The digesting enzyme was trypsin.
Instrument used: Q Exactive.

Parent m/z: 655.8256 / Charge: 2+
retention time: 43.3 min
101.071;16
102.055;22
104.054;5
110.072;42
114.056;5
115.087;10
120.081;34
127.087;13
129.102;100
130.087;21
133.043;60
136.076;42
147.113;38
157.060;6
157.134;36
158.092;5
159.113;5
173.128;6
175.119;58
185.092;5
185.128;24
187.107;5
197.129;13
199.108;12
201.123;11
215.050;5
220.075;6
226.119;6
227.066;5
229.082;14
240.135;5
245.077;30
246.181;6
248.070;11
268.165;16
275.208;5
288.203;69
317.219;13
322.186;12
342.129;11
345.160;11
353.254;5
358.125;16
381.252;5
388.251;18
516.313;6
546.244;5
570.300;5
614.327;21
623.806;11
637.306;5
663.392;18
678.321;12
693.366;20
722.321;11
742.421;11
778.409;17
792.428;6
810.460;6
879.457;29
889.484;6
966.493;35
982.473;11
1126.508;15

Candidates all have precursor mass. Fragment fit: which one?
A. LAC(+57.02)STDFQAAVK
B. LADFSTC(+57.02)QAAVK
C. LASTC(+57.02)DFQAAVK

Answer: A
Matched b and y ions: 12 for A, 7 for B and 9 for C.

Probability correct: 0.99
Explained peaks:
129.102	y1-H2O
133.043	immonium C(cam)
147.113	y1
157.134	a2
966.493	y9
120.081	immonium F
879.457	y8
185.128	b2
130.087	y1-NH3
663.392	y6
388.251	y4
778.409	y7
101.071	immonium Q
1126.508	y10
317.219	y3
345.160	b3
516.313	y5
246.181	y2